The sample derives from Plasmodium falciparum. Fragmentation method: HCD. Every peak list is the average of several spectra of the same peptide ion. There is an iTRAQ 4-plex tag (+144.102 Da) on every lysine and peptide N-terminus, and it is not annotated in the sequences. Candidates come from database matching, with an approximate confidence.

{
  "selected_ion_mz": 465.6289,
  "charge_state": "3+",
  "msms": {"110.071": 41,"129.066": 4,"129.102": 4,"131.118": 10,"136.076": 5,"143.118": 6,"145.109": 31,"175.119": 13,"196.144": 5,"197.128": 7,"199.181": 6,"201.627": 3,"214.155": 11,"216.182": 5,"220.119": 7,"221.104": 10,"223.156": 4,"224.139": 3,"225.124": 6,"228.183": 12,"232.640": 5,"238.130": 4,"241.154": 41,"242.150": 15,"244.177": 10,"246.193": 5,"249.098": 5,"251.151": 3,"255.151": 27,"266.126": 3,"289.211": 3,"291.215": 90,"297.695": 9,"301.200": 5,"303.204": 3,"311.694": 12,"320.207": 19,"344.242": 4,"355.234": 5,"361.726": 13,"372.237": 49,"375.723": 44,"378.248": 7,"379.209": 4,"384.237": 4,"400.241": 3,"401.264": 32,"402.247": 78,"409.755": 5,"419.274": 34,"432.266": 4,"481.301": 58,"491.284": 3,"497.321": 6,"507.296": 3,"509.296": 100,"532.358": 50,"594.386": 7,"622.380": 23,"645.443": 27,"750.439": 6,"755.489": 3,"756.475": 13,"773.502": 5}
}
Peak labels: 291.215 y(1), 419.274 y(2), 532.358 y(3), 645.443 y(4), 773.502 y(5), 244.177 b(1), 372.237 b(2), 509.296 b(3), 255.151 b(3)^2, 622.380 b(4), 311.694 b(4)^2, 750.439 b(5), 375.723 b(5)^2, 432.266 b(6)^2, 401.264 y(2)-H2O, 402.247 y(2)-NH3, 201.627 y(2)-NH3^2, 756.475 y(5)-NH3, 491.284 b(3)-H2O, 216.182 a(1), 344.242 a(2), 481.301 a(3), 594.386 a(4), 214.155 int(IQ-CO), 223.156 int(HI-CO), 238.130 int(QH-CO), 242.150 int(IQ), 251.151 int(HI), 266.126 int(QH), 355.234 int(IQL), 379.209 int(QHI), 110.071 imm(H), 145.109 intact tag
Candidate sequences:
#1 VQHIQLLQK (confidence 99%)
Mods: only the fixed ones | Chemical formula: C58[13C]6H111N17[15N]2O15 | Share of listed intensity explained: 77% | Cleavages seen: 8 of 8 | Residues the ladder does not order: none